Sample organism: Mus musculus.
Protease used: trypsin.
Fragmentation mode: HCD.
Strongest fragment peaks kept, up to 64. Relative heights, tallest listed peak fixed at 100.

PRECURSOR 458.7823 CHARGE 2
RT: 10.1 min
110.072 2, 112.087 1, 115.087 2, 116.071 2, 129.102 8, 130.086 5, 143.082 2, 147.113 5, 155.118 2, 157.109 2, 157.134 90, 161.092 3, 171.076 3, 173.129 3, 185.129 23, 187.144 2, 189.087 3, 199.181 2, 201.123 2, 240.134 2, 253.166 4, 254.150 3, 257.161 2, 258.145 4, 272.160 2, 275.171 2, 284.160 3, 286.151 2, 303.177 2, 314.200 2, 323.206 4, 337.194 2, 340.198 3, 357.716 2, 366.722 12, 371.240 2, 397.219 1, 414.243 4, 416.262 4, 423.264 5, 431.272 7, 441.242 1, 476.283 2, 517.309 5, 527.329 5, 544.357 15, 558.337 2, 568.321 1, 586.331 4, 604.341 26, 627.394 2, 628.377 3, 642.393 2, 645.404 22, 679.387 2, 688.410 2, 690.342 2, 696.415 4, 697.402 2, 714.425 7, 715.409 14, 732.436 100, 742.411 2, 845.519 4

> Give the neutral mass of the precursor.
The expression (m/z − 1.00728) × 2 evaluates to 915.550 Da.

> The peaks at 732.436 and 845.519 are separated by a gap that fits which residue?
The spacing of 113.083 matches leucine or isoleucine (L/I), whose residue mass is 113.084.

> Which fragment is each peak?
| m/z | ion |
|---|---|
| 147.113 | y1 |
| 275.171 | y2 |
| 431.272 | y3 |
| 544.357 | y4 |
| 645.404 | y5 |
| 323.206 | y5++ |
| 732.436 | y6 |
| 366.722 | y6++ |
| 845.519 | y7 |
| 423.264 | y7++ |
| 185.129 | b2 |
| 272.160 | b3 |
| 642.393 | b6 |
| 129.102 | y1-H2O |
| 130.086 | y1-NH3 |
| 257.161 | y2-H2O |
| 258.145 | y2-NH3 |
| 414.243 | y3-NH3 |
| 527.329 | y4-NH3 |
| 627.394 | y5-H2O |
| 628.377 | y5-NH3 |
| 314.200 | y5-H2O++ |
| 714.425 | y6-H2O |
| 715.409 | y6-NH3 |
| 357.716 | y6-H2O++ |
| 254.150 | b3-H2O |
| 157.134 | a2 |
| 161.092 | int. ST-CO |
| 171.076 | int. ST-H2O |
| 173.129 | int. LS-CO |
| 189.087 | int. ST |
| 201.123 | int. LS |
| 371.240 | int. TLR |
| 112.087 | R-NH3 immonium |

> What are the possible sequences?
ALSTLRQK (prob. 99%)